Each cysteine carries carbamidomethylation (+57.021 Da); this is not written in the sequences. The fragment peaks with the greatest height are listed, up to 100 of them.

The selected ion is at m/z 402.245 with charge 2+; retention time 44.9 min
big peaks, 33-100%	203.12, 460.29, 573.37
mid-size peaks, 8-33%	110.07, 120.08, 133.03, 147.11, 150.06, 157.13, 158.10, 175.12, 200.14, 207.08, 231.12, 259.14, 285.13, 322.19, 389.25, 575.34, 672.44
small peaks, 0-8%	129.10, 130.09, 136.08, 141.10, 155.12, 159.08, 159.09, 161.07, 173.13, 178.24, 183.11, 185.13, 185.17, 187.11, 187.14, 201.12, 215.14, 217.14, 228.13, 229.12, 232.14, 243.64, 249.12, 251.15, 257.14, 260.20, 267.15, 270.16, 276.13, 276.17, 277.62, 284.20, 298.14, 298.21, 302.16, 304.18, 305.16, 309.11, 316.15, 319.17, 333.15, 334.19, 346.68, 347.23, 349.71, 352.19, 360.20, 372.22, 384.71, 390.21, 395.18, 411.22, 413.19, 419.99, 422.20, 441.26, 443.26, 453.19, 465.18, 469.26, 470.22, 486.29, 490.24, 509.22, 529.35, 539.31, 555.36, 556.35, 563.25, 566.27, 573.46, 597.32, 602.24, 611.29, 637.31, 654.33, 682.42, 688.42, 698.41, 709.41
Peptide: MVLALTR 99%
Modified residues: none | Formula: C35H66N10O9S | Explained intensity: 47% | Bond coverage: 6 of 6 | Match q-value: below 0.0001 | Precursor neutral mass: 802.475 Da | Order taken from the database: none
Peaks accounted for:
m/z 157.13: internal-LA-28
m/z 175.12: y_1
m/z 185.13: internal-LA
m/z 187.14: internal-LT-28
m/z 203.12: a_2
m/z 215.14: internal-LT
m/z 231.12: b_2
m/z 259.14: y_2-17
m/z 276.17: y_2
m/z 284.20: internal-VLA
m/z 298.21: internal-LAL
m/z 372.22: y_3-17
m/z 389.25: y_3
m/z 443.26: y_4-17
m/z 460.29: y_4
m/z 555.36: y_5-18
m/z 556.35: y_5-17
m/z 573.37: y_5
m/z 672.44: y_6

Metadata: Sample organism: Moorella thermoacetica ATCC 39073. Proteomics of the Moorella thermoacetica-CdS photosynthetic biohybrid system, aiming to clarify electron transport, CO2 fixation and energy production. Experimental condition: strain: ATCC 39073. Protein digestion was performed with trypsin. Spectra from Orbitrap Fusion Lumos, fragmentation method HCD.